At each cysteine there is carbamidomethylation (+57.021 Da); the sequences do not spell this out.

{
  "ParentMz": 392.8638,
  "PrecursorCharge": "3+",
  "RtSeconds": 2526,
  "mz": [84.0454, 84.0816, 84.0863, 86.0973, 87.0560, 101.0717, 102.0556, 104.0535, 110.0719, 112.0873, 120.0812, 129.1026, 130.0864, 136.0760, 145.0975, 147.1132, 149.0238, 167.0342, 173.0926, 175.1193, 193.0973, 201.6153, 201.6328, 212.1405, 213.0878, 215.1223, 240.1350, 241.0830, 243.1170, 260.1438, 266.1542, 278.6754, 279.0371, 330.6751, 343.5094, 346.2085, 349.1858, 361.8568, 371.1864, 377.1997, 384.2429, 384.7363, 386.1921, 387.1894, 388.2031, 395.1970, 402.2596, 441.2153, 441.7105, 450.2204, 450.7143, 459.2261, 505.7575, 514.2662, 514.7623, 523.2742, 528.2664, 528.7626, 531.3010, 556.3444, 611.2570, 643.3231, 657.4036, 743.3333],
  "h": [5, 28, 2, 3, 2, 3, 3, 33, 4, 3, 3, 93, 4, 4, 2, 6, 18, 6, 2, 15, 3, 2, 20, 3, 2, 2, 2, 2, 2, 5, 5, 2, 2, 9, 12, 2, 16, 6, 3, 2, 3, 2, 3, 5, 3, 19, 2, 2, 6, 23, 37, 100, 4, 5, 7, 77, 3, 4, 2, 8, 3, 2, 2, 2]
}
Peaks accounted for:
y_1 175.1193
y_3 402.2596
y_3(2+) 201.6328
y_4 531.3010
y_4(2+) 266.1542
y_5(2+) 330.6751
y_6(2+) 395.1970
y_7(2+) 459.2261
y_8(2+) 523.2742
y_8(3+) 349.1858
b_2 260.1438
b_3 388.2031
y_5-NH3 643.3231
y_6-H2O(2+) 386.1921
y_7-H2O(2+) 450.2204
y_7-NH3(2+) 450.7143
y_8-NH3(2+) 514.7623
b_2-NH3 243.1170
prec-NH3(3+) 387.1894
immonium E-H2O 84.0454
immonium K-NH3 84.0816
immonium Q 101.0717
immonium E 102.0556
immonium M 104.0535
immonium R-NH3 112.0873
Best candidate: MKQEEEARR, probability 99%
Calculated monoisotopic mass: 1175.5717 Da
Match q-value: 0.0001
Protein: RNA polymerase-associated protein CTR9 (CTR9, P89105)
Organism: Saccharomyces cerevisiae
Measured neutral mass: 1175.570 Da
Order not shown by the fragments: A7-R8

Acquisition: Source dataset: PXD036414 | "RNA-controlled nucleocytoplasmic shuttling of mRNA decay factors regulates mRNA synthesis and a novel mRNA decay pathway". organism=Saccharomyces cerevisiae. Sample details: treatment: anti-FLAG pull-down (bait Xrn1-FLAG); extract: SDS-PAGE in-gel tryptic digest. Protease: trypsin. For these measurements the instrument was Q Exactive and fragmentation was done by HCD.